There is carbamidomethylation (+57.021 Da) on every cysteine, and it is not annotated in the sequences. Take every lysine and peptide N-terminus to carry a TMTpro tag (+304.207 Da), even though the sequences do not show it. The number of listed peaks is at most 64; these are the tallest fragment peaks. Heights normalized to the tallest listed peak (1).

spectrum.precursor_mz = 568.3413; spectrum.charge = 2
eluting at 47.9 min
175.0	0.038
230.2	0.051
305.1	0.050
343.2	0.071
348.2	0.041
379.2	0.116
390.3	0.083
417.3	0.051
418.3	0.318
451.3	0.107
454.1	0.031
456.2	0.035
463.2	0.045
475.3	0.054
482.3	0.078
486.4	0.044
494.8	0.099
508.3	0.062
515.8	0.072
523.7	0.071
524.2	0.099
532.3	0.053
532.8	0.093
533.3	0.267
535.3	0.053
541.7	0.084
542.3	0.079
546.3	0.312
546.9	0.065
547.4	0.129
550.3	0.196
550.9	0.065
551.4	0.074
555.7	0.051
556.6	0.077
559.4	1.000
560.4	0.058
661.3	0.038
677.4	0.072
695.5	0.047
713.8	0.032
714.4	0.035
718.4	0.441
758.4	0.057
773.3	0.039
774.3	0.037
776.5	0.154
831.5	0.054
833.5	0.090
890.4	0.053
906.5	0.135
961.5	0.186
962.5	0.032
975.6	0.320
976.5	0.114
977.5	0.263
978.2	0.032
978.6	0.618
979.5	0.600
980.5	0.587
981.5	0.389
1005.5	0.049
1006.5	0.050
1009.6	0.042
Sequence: IGTTVGGAR - near certain, 99%
Chemical formula: C42[13C]7H87N13[15N]2O15
Mass error: -0.1 ppm
Explained intensity: 32%
Bonds covered: 7 of 8
Source protein: Inositol 2-dehydrogenase (iolG, A0A291QML2)
Assigned peaks: 175.0 is y1+; 230.2 is y5++; 343.2 is y4-NH3+; 390.3 is a1+; 418.3 is b1+; 475.3 is b2+; 542.3 is y6-H2O+; 559.4 is p-H2O++; 661.3 is y7+; 677.4 is b4+; 718.4 is y8+; 758.4 is b5-H2O+; 776.5 is b5+; 833.5 is b6+; 890.4 is b7+; 961.5 is b8+; 962.5 is b8+ isotope

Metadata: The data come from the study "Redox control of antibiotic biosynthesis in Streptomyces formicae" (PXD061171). Derived from Streptomyces formicae. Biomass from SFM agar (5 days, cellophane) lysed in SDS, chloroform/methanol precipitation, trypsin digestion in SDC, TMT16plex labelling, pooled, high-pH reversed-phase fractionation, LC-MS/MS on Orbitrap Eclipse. Peptides were generated by digestion with trypsin. Acquired on Orbitrap Eclipse with CID. The fragment scans are low resolution (about ±0.5 m/z).